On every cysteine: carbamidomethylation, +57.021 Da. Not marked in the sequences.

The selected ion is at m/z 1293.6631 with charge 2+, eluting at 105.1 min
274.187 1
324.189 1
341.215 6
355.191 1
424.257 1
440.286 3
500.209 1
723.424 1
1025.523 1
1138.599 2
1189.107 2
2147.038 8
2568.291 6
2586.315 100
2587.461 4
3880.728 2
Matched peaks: 274.187 = y2 +VR | 1138.599 = y10 | 2147.038 = y19 | 341.215 = b3 +LVQ | 440.286 = b4 +V | 1025.523 = b10 | 324.189 = b3-NH3 | 2586.315 = precursor
Candidate: LVQVPANTDSFLYLGAEYMSIVR 0.60
Precursor neutral mass: 2585.312 Da

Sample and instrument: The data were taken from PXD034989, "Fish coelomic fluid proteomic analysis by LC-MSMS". For digestion, trypsin was used. The measurements were made on timsTOF Pro.